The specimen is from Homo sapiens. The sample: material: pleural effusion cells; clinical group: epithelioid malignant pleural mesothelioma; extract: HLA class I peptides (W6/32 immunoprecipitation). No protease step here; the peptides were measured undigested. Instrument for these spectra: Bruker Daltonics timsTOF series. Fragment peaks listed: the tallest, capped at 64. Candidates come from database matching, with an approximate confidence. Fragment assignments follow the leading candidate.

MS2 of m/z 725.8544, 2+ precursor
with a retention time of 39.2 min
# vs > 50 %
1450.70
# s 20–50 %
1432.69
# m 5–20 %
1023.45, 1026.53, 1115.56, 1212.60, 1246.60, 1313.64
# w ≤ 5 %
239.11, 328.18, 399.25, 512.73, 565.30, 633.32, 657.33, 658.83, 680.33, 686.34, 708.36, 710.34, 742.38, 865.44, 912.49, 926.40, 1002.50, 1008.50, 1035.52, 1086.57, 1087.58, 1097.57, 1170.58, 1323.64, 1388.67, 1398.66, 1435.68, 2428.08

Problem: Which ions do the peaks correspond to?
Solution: y5 (742.38) | y7 +GI (912.49) | y8 +N (1026.53) | y9 +W (1212.60) | y10 +T (1313.64) | y10^2 (657.33) | b2 +HT (239.11) | b7 (865.44) | b8 +H (1002.50) | b9 +L (1115.56) | b10 +M (1246.60) | b9-H2O (1097.57) | a9 (1087.58) | prec (1450.70)

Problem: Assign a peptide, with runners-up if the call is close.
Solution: {"HTWNGIRHLMW": "confident, 99%"}

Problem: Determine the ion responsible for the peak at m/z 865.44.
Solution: Ion: b7. m/z: 865.44. Corresponds to the first 7 residues (HTWNGIR), charge 1+.

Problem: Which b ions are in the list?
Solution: b2, b7, b8, b9 and b10.